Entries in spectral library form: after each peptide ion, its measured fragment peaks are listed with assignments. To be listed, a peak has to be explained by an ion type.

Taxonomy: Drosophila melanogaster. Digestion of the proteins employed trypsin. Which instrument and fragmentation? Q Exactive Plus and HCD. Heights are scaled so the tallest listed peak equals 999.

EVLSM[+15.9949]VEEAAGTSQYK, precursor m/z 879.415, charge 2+
1083.496; 999 y10
1182.565; 863 y11
229.119; 740 b2
683.336; 715 y6
754.374; 601 y7
954.454; 588 y9
825.410; 549 y8
201.124; 494 a2
1416.632; 478 y13
525.268; 282 y4
235.075; 241 internal-SM[+15.9949]
1329.600; 217 y12
310.176; 214 y2
558.259; 211 b5-H2O
1352.634; 210 y13-CH4SO
136.076; 206 Imm-Y
342.202; 189 b3
147.113; 175 y1
576.271; 174 b5
411.224; 169 b4-H2O
217.065; 155 internal-SM[+15.9949]-H2O
324.192; 154 b3-H2O
626.315; 146 y5
334.143; 141 internal-SM[+15.9949]V
1065.492; 131 y10-H2O
348.159; 129 internal-LSM[+15.9949]
129.103; 128 y1-H2O
211.108; 116 b2-H2O
438.235; 115 y3
463.186; 114 internal-SM[+15.9949]VE
806.380; 113 y15-NH3 2+
1529.718; 108 y14
130.086; 106 y1-NH3
447.228; 103 internal-VLSM[+15.9949]
847.413; 98 precursor-CH4SO 2+
756.364; 93 y14-H2O 2+
936.440; 92 y9-H2O
675.337; 87 b6
765.363; 86 y14 2+
657.328; 83 b6-H2O
429.236; 72 b4
216.098; 70 internal-SQ
611.341; 67 b6-CH4SO
247.111; 63 internal-M[+15.9949]V
330.149; 62 internal-LSM[+15.9949]-H2O
219.116; 59 internal-M[+15.9949]V-CO
1265.595; 59 y12-CH4SO
786.375; 58 b7-H2O
804.381; 56 b7
647.346; 49 a6
1004.462; 48 b9
1165.549; 45 y11-NH3
1465.725; 44 y14-CH4SO
376.154; 43 internal-M[+15.9949]VE
Assignment confidence: 0.99

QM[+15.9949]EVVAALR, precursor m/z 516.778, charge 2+
507.774; 999 precursor-H2O 2+
86.097; 744 Imm-L/I
529.346; 475 y5
757.457; 372 y7
430.278; 342 y4
175.119; 318 y1
388.117; 313 b3-NH3
72.082; 313 Imm-V
259.075; 298 b2-NH3
628.415; 182 y6
84.045; 168 Imm-E-H2O
101.072; 153 a1
359.241; 132 y3
487.187; 114 b4-NH3
102.055; 79 Imm-E
288.203; 60 y2
212.103; 60 b2-CH4SO
112.087; 53 Imm-R-NH3
171.113; 51 internal-VA
143.118; 47 internal-VA-CO
258.091; 37 b2-H2O
104.054; 36 Imm-M
143.081; 33 internal-AA
158.093; 33 y1-NH3
904.493; 29 y8
586.255; 29 b5-NH3
Assignment confidence: 0.99